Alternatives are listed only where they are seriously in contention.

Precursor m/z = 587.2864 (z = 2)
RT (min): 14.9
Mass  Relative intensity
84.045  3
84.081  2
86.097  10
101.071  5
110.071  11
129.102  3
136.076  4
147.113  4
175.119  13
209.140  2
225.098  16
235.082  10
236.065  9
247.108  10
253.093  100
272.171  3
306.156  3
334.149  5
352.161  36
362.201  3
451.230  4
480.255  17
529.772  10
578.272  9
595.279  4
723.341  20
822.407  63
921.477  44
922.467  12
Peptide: DHVVQDYAAR (high)
Modifications: none; Chemical formula: C50H76N16O17; Precursor mass error: +0.7 ppm; Matched intensity: 84%; Bond coverage: 7 of 9; Protein match: Alpha-mannosidase (NEZAVI_LOCUS7866, A0A9P0HA20); Location: 525-534; Species: Nezara viridula; Precursor neutral mass: 1172.558 Da; Residues the ladder does not order: Y7-A9
Marked peaks: immonium Q-NH3 (84.045), immonium Q (101.071), immonium H (110.071), immonium Y (136.076), y1 (175.119), a2 (225.098), b2-H2O (235.082), b2 (253.093), b3-H2O (334.149), b3 (352.161), b4 (451.230), y4 (480.255), y9++ (529.772), y5 (595.279), y6 (723.341), y7 (822.407), y8 (921.477)

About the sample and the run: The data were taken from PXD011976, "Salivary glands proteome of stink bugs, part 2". The sample comes from Nezara viridula. The sample: material: salivary glands; sex and stage: mature female; extract: soluble protein extract, trypsin digest. The protein sample was treated with trypsin for digestion. The mass spectrometer was Q Exactive Plus.